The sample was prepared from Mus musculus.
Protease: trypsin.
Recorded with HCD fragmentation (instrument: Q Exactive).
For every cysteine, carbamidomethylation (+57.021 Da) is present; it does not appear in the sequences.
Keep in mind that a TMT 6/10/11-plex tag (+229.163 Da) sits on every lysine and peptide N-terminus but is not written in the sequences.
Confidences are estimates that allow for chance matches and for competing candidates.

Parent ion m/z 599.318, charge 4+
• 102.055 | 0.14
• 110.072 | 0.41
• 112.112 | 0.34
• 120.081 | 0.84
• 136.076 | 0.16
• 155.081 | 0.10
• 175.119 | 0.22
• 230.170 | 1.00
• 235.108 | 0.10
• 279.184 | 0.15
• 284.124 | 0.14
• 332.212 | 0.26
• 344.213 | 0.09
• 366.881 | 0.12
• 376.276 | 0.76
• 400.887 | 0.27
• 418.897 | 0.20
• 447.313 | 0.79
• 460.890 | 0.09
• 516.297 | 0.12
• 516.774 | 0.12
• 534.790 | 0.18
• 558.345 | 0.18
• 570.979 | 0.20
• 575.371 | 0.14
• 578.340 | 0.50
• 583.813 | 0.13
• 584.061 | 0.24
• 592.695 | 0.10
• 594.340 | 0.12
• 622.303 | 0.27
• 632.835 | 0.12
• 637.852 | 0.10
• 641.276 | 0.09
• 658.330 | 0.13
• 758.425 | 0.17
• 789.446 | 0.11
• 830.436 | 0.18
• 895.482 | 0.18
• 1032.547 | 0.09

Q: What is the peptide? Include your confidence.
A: ATNIEHHPGELEDFQAK
Conf.: 99%

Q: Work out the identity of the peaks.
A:
mz,ion
102.055,E immonium
110.072,H immonium
120.081,F immonium
155.081,internal-PG
230.170,tag ion
284.124,internal-PGE
376.276,y1+
447.313,y2+
516.297,b3+
516.774,b7++
558.345,y3-NH3+
575.371,y3+
641.276,internal-PGELED
658.330,b10++
758.425,b5+
895.482,b6+
1032.547,b7+